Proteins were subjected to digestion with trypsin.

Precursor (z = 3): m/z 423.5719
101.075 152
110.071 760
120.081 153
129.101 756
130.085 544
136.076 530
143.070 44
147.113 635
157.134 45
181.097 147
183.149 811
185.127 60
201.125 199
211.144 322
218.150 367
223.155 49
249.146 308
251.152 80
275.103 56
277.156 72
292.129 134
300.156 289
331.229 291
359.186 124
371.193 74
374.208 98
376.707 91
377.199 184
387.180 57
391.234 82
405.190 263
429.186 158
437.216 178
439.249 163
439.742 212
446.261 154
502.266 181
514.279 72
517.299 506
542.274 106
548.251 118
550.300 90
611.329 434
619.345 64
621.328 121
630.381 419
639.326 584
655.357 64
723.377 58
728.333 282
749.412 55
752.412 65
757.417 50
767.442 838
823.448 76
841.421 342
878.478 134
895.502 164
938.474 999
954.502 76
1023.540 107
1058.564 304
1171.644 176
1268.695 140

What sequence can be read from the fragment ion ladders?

The neutral mass is 1267.694 Da for the 3+ precursor at m/z 423.5719.

Beginning at water plus a proton (19.018), read the y ions from the C-terminus:
y1 147.113: +128.095 = K
y2 218.150: +71.037 = A
y4 446.261: +228.111 = perhaps D + L/I, or E + V, or M + P (order unknown)
y5 517.299: +71.038 = A
y6 630.381: +113.082 = L/I
y7 767.442: +137.061 = H
y8 895.502: +128.060 = Q
y9 1058.564: +163.062 = Y
y10 1171.644: +113.080 = L/I
Last y -> MH+ (whole peptide): 97.06 = P

b ladder as read from the N-terminus, with a proton (1.007) as the base:
b2 211.144: +210.137 = perhaps L/I + P (order unknown)
b3 374.208: +163.064 = Y
b4 502.266: +128.058 = Q
b5 639.326: +137.060 = H
b6 752.412: +113.086 = L/I
b7 823.448: +71.036 = A
b8 938.474: +115.026 = D
The whole peptide (MH+ - H2O) lies 312.22 above the last b ion, matching tentatively R + R

The complement of y 218.150 lies 113.08 from b 938.474: L/I

Answer: the peptide is PLYQHLADLAK, with calculated mass 1267.692 Da. These steps cannot tell L from I.

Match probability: 99%
Peak labels:
| m/z | ion |
|---|---|
| 938.474 | b8 |
| 767.442 | y7 |
| 183.149 | a2 |
| 110.071 | immonium H |
| 129.101 | y1-18 |
| 147.113 | y1 |
| 639.326 | b5 |
| 130.085 | y1-17 |
| 136.076 | immonium Y |
| 517.299 | y5 |
| 611.329 | a5 |
| 630.381 | y6 |
| 218.150 | y2 |
| 211.144 | b2 |
| 1058.564 | y9 |
| 300.156 | int LAD |
| 439.742 | y8-17(2+) |
| 201.125 | y2-17 |
| 502.266 | b4 |
| 437.216 | int HLAD |
| 1171.644 | y10 |
| 895.502 | y8 |
| 439.249 | y8-18(2+) |
| 429.186 | int YQH |
| 446.261 | y4 |
| 1268.695 | prec |
| 878.478 | y8-17 |
| 292.129 | int YQ |
| 542.274 | int LYQH |
| 374.208 | b3 |
| 376.707 | b6(2+) |
| 251.152 | int HL |
| 823.448 | b7 |
| 371.193 | int ADLA |
| 277.156 | int LY |
| 752.412 | b6 |
| 185.127 | int LA |
| 223.155 | int HL-28 |
| 157.134 | int LA-28 |